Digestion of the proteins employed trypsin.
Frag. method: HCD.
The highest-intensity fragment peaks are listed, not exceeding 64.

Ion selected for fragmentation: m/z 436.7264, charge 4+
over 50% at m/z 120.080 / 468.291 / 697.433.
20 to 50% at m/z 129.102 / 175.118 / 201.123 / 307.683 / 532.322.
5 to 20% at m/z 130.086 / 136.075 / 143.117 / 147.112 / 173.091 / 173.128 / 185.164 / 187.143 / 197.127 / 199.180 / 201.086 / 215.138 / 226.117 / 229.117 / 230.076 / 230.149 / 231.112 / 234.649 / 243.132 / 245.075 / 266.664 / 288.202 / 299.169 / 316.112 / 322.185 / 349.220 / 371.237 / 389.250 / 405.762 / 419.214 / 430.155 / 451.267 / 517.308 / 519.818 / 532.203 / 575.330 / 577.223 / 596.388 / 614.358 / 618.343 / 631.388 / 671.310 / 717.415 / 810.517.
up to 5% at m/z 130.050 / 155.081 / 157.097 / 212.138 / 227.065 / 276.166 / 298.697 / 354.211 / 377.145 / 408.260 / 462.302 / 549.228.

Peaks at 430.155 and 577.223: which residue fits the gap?
A gap of 147.068 fits phenylalanine (F), residue mass 147.068.

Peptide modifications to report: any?
No modification to report.

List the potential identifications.
* AEDNFEDIITKPPVR (0.99)

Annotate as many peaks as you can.
175.118 y(1), 371.237 y(3), 468.291 y(4), 234.649 y(4)++, 596.388 y(5), 298.697 y(5)++, 697.433 y(6), 349.220 y(6)++, 810.517 y(7), 405.762 y(7)++, 462.302 y(8)++, 519.818 y(9)++, 201.086 b(2), 316.112 b(3), 430.155 b(4), 577.223 b(5), 354.211 y(3)-NH3, 451.267 y(4)-NH3, 575.330 y(10)-H2O++, 173.091 a(2), 549.228 a(5), 187.143 int. IT-CO, 197.127 int. PV, 201.123 int. DI-CO, 212.138 int. TK-H2O, 215.138 int. IT, 227.065 int. ED-H2O, 229.117 int. DI, 230.076 int. DN, 230.149 int. TK, 245.075 int. ED, 377.145 int. DNF, 120.080 imm. F

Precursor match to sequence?
The calculated m/z equals 436.7283; accordingly, the error equals -4.2 ppm.